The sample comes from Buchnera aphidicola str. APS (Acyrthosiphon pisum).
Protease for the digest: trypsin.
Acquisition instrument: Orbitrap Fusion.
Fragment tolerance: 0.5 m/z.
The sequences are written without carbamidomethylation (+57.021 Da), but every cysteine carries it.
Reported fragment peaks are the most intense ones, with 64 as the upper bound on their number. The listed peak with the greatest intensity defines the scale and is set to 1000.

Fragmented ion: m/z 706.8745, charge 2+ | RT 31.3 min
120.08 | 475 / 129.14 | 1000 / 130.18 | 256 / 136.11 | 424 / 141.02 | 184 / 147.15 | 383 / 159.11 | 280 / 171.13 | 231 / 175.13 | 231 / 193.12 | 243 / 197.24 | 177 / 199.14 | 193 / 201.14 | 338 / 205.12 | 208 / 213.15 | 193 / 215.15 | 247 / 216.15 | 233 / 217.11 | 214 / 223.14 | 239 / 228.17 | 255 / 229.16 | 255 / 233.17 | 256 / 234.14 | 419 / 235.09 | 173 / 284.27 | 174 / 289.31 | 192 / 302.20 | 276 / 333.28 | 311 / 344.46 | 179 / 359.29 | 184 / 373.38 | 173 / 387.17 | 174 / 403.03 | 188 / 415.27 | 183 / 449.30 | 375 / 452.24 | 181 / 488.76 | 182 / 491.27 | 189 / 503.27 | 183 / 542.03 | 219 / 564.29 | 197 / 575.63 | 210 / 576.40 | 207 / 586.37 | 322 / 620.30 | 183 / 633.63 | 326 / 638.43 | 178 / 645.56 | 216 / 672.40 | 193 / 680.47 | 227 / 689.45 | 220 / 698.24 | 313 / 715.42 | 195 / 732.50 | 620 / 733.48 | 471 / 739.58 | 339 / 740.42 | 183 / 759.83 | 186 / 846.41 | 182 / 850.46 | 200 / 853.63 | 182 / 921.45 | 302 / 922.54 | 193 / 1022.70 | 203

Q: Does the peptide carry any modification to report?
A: Nope.

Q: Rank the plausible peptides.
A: FDKDNISFIVSK
Est. probability: 0.99

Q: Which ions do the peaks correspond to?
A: 129.14 is y1-H2O; 234.14 is y2; 147.15 is y1; 633.63 is y11++; 698.24 is p-H2O++; 333.28 is y3; 680.47 is y6; 1022.70 is y9; 715.42 is b6-H2O; 620.30 is b5

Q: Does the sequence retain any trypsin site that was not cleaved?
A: Yes: after K3 (1 in all).